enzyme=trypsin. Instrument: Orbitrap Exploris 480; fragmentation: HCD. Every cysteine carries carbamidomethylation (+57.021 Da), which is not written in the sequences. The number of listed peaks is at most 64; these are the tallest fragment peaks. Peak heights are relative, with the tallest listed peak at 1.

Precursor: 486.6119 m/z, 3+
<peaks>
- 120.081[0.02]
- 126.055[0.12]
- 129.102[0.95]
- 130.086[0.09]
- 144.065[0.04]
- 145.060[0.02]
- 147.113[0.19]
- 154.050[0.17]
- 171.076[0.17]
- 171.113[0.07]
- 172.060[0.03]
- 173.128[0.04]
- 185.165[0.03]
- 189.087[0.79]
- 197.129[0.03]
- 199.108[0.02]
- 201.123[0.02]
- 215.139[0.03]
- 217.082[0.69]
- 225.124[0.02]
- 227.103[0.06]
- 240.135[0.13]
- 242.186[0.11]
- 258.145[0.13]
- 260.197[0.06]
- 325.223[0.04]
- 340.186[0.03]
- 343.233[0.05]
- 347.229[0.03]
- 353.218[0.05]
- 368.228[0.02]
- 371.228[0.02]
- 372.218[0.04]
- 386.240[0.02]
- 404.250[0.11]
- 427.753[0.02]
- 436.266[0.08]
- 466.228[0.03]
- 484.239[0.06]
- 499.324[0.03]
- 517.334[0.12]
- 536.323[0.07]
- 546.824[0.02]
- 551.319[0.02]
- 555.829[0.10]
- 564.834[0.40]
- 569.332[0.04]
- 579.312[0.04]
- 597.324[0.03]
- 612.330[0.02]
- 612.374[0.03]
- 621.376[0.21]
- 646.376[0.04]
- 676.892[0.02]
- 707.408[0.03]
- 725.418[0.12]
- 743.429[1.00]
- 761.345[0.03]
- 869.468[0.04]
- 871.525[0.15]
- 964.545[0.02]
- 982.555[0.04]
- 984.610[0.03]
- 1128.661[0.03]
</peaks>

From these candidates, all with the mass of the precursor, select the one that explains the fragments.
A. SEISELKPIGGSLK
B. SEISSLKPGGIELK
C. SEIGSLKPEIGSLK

Choice C, SEIGSLKPEIGSLK. b and y ions matched in the spectrum: 8 for A, 6 for B and 16 for C.

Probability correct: 0.99
Peak identities: 147.113 [y1] | 260.197 [y2] | 347.229 [y3] | 404.250 [y4] | 517.334 [y5] | 646.376 [y6] | 743.429 [y7] | 372.218 [y7^2] | 871.525 [y8] | 436.266 [y8^2] | 984.610 [y9] | 536.323 [y10^2] | 1128.661 [y11] | 564.834 [y11^2] | 621.376 [y12^2] | 217.082 [b2] | 129.102 [y1-H2O] | 130.086 [y1-NH3] | 242.186 [y2-H2O] | 386.240 [y4-H2O] | 499.324 [y5-H2O] | 725.418 [y7-H2O] | 427.753 [y8-NH3^2] | 555.829 [y11-H2O^2] | 612.374 [y12-H2O^2] | 676.892 [y13-H2O^2] | 189.087 [a2] | 145.060 [internal GS] | 171.113 [internal IG] | 173.128 [internal SL-CO] | 199.108 [internal PE-CO] | 201.123 [internal SL] | 227.103 [internal PE] | 240.135 [internal IGS-H2O] | 258.145 [internal IGS] | 340.186 [internal PEI] | 371.228 [internal IGSL] | 484.239 [internal PEIGS] | 597.324 [internal PEIGSL]